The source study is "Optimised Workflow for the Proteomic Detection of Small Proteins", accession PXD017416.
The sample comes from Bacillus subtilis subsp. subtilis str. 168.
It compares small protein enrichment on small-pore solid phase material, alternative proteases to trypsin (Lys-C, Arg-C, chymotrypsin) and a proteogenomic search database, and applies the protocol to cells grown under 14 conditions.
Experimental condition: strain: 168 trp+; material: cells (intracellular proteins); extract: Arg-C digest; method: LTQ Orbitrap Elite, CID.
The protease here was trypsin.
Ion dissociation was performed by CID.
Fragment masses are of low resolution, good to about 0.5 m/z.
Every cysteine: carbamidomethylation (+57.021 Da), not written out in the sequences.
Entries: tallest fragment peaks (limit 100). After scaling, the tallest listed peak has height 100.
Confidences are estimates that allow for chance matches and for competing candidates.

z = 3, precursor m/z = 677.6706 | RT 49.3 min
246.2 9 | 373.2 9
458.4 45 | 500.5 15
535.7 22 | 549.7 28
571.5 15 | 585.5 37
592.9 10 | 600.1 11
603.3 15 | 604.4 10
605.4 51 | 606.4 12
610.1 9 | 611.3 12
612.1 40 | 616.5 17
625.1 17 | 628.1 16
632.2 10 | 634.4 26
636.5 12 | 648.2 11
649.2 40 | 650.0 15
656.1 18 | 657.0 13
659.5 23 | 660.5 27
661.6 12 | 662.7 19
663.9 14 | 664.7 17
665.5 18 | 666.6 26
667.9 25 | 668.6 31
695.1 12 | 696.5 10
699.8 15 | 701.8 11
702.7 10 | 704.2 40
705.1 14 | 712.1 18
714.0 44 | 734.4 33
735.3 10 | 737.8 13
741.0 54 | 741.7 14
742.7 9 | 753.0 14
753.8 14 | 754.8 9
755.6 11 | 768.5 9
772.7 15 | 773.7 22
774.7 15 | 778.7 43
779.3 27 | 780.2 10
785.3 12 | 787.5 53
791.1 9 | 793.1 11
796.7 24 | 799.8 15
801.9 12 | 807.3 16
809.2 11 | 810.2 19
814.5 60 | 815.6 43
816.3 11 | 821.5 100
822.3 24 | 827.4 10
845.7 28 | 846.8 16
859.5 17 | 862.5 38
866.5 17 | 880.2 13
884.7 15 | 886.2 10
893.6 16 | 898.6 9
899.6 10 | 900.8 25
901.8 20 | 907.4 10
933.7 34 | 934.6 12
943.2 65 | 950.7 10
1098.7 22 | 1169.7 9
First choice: LWREVAEDVAQEFPDVK
Certainty: very high, 99%
Chemical formula: C92H139N23O29
Calculated mass: 2030.0109 Da
Precursor error: -10.3 ppm
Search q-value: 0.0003
Source protein: 3-isopropylmalate dehydrogenase (leuB, P05645)
Species: Bacillus subtilis
Measured neutral mass: 2029.990 Da
Order not shown by the fragments: L1-A6, E7-D8, P14-D15
Assigned peaks:
| m/z | ion |
|---|---|
| 246.2 | y2 |
| 458.4 | y4 |
| 500.5 | b8++ |
| 585.5 | b10++ or b4 |
| 605.4 | y5 |
| 606.4 | y5 iso1 |
| 649.2 | b11++ |
| 714.0 | b12++ |
| 734.4 | y6 |
| 735.3 | y6 iso1 |
| 755.6 | b6 |
| 778.7 | b13-H2O++ |
| 787.5 | b13++ |
| 862.5 | y7 |
| 866.5 | y15++ or b7-H2O |
| 884.7 | b7 or b15-H2O++ |
| 893.6 | b15++ |
| 933.7 | y8 |
| 934.6 | y8 iso1 |
| 943.2 | b16++ |
| 1098.7 | b9 |
| 1169.7 | b10 |